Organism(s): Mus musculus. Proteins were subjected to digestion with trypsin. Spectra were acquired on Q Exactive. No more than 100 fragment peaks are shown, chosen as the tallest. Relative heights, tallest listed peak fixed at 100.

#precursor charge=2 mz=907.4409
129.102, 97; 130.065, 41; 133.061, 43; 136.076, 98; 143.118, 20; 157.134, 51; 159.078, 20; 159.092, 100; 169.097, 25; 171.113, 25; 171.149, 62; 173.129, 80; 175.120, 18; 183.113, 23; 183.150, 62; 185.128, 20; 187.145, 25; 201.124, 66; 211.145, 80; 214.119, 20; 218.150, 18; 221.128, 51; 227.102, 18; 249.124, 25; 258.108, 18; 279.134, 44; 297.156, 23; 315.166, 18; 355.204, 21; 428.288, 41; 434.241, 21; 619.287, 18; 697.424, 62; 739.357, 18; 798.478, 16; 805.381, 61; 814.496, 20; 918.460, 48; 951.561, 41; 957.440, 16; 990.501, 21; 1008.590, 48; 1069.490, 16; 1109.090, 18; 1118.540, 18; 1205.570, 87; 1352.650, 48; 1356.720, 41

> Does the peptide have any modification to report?
No, nothing to report.

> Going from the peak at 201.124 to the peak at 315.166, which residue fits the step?
The two peaks differ by 114.042; this matches asparagine (N), residue mass 114.043.

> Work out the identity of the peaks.
| m/z | ion |
|---|---|
| 159.092 | imm W |
| 173.129 | a2 |
| 175.120 | y1 |
| 183.113 | b2-H2O |
| 201.124 | b2 |
| 297.156 | b3-H2O |
| 315.166 | b3 |
| 619.287 | y4 |
| 805.381 | y6 |
| 918.460 | y7 |
| 1118.540 | y9 |
| 1205.570 | y10 |
| 1352.650 | y11 |

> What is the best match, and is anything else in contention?
VTNFFSEAISVEWER (confidence 99%)

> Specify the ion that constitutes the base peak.
What appears at m/z 159.092 is imm W, namely the immonium ion of tryptophan.

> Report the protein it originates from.
Ig gamma-3 chain C region (P03987), residues 251 to 265 (shared; other genes: 1).

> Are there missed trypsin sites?
Missed sites: 0.

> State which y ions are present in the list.
y1, y4, y6, y7, y9, y10 and y11.